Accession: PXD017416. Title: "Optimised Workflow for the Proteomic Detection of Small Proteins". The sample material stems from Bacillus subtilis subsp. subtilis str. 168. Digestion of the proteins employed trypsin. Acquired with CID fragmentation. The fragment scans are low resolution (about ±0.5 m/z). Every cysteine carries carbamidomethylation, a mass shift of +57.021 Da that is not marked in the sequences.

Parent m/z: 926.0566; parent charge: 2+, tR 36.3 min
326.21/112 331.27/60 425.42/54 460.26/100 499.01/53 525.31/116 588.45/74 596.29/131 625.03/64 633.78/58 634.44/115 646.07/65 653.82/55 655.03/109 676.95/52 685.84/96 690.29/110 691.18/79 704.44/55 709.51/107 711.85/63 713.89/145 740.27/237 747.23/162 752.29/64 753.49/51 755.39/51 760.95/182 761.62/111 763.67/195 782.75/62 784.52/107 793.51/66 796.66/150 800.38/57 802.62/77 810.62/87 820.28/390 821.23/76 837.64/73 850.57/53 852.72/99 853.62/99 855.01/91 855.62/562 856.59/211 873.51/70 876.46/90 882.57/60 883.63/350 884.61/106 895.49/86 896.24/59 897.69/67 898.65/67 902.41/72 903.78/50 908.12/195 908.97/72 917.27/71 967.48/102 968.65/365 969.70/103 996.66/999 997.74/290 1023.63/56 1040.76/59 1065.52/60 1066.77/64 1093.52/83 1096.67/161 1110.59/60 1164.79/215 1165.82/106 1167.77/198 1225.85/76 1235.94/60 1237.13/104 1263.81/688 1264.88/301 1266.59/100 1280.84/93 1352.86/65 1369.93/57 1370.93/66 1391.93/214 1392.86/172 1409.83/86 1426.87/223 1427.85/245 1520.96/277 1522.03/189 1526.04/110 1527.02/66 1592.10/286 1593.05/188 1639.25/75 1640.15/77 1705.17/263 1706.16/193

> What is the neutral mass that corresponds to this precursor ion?
That works out to 1850.099 Da: (m/z − 1.00728) × 2.

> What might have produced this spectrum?
VILVGGSTRIPAVQEAIK (0.99)

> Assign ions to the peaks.
326.21 b(3)
331.27 y(3)
425.42 b(4)
460.26 y(4)
588.45 y(5)
709.51 b(8)-18
713.89 y(14)^2
763.67 y(15)^2
796.66 b(16)^2
820.28 y(16)^2
837.64 y(8)-18
855.62 y(8)
856.59 y(8) iso1
883.63 b(9)
884.61 b(9) iso1
917.27 precursor-18^2
968.65 y(9)
969.70 y(9) iso1
996.66 b(10)
997.74 b(10) iso1
1164.79 b(12)
1165.82 b(12) iso1
1225.85 y(11)
1235.94 a(13)
1263.81 b(13)
1264.88 b(13) iso1
1352.86 y(13)-17
1369.93 y(13)
1391.93 b(14)
1392.86 b(14) iso1
1409.83 y(14)-17
1426.87 y(14)
1427.85 y(14) iso1
1520.96 b(15)
1522.03 b(15) iso1
1526.04 y(15)
1527.02 y(15) iso1
1592.10 b(16)
1593.05 b(16) iso1
1705.17 b(17)
1706.16 b(17) iso1

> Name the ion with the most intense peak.
The ion b(10) gives the peak at m/z 996.66; it corresponds to the first 10 residues (VILVGGSTRI), charge 1+.

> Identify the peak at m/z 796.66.
The peak at m/z 796.66 is assigned to b(16)^2, which represents the first 16 residues (VILVGGSTRIPAVQEA), charge 2+.